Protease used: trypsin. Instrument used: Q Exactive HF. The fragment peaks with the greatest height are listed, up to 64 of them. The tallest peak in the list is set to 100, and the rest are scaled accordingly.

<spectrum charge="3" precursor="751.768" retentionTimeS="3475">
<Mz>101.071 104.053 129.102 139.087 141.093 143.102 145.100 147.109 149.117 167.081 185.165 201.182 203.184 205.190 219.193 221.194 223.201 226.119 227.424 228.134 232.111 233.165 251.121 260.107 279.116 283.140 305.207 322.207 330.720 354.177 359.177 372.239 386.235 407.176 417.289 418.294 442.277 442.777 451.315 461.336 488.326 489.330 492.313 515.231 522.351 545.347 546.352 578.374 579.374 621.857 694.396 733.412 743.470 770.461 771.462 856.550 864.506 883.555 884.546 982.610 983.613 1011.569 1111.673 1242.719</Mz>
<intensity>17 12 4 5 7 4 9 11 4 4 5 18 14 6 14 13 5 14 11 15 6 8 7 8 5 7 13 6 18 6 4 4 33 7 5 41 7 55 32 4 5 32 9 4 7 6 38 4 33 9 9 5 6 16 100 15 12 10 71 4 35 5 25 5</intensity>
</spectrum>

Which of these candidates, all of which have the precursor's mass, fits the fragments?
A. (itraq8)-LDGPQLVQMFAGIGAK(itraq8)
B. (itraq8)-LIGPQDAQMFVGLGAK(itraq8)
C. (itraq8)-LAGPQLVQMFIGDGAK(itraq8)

Option: C; peptide: (itraq8)-LAGPQLVQMFIGDGAK(itraq8). Ion types: b and y; matched: 4 for A, 4 for B and 14 for C.

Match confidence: 0.99
Ion assignments: y1 at 451.32, y2 at 522.35, y3 at 579.37, y4 at 694.40, y6 at 864.51, y7 at 1011.57, b1 at 418.29, b2 at 489.33, b3 at 546.35, b5 at 771.46, b6 at 884.55, b7 at 983.61, b8 at 1111.67, b9 at 1242.72, y5-18 at 733.41, a2 at 461.34, a5 at 743.47, a6 at 856.55, int. PQ at 226.12, int. VQ at 228.13, int. QM-28 at 232.11, int. MF-28 at 251.12, int. QM at 260.11, int. MF at 279.12, int. GPQ at 283.14, int. AGPQ at 354.18, int. QMF at 407.18, imm. Q at 101.07, imm. M at 104.05